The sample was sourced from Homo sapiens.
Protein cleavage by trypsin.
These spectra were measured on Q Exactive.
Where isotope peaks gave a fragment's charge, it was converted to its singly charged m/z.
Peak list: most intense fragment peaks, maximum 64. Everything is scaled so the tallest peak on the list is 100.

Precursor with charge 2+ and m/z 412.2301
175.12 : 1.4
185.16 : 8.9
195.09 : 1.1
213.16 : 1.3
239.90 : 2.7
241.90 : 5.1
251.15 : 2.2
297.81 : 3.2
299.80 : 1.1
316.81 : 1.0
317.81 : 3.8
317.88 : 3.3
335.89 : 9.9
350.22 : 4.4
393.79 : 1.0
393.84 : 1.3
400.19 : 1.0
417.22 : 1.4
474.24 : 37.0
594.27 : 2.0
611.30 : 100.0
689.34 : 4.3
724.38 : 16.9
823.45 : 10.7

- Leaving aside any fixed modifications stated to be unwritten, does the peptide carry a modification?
  The answer is no.

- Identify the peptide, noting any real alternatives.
  VLHGNQR (near certain, 99%)

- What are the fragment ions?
  175.12  y1
185.16  a2
195.09  internal HG
213.16  b2
251.15  internal LH
350.22  b3
400.19  y3-NH3
417.22  y3
474.24  y4
594.27  y5-NH3
611.30  y5
724.38  y6
823.45  precursor

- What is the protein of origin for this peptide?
  Large ribosomal subunit protein uL1 (RPL10A, P62906), residues 17 to 23.

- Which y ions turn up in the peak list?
  y1, y3, y4, y5 and y6.